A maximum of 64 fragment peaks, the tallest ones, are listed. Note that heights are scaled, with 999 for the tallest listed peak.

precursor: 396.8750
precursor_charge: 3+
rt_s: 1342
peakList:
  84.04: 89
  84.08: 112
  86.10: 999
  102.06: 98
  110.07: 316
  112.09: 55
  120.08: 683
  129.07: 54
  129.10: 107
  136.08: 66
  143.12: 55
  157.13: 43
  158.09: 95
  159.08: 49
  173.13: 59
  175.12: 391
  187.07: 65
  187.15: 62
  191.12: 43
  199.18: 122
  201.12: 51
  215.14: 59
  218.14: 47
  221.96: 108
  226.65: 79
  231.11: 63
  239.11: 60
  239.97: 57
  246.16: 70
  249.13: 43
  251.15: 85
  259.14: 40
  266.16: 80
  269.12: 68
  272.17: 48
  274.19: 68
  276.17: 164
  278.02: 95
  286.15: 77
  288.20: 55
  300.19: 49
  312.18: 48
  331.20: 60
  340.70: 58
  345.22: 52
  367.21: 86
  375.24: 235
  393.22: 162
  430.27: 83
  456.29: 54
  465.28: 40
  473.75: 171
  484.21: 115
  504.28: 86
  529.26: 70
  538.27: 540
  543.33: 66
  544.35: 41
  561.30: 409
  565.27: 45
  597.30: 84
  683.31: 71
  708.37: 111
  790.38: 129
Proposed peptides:
- IERPGAGDFAR, probability 0.99
Modifications: none
Elemental formula: C51H81N17O16
Monoisotopic mass: 1187.6047 Da
Precursor error: -1.3 ppm
Share of listed intensity explained: 49%
Cleavages seen: 7 of 10
Source protein: Alpha-methylacyl-CoA racemase (FRAAL3412, Q0RKA2)
Measured neutral mass: 1187.603 Da
Order not shown by the fragments: P4-A6, G7-D8
Fragment ions: 86.10 [imm L/I] | 120.08 [imm F] | 538.27 [y10^2] | 175.12 [y1] | 473.75 [y9^2] | 393.22 [y3] | 790.38 [y8] | 102.06 [imm E] | 158.09 [y1-NH3] | 84.04 [imm E-H2O] | 286.15 [internal ER] | 246.16 [y2] | 529.26 [y10-H2O^2] | 215.14 [a2] | 112.09 [imm R-NH3] | 129.07 [internal GA] | 565.27 [y5] | 191.12 [b3-H2O^2]
Further peaks fit a co-eluting peptide: KHTIFGEVTR, 3+, precursor 396.56. Ions: 266.16 [b2] | 276.17 [y2] | 367.21 [b3] | 375.24 [y3] | 561.30 [y5] | 708.37 [y6]

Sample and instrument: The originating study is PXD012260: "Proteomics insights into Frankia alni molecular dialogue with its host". The sample was sourced from Frankia alni ACN14a. The proteins were cleaved with trypsin. The data come from Q Exactive.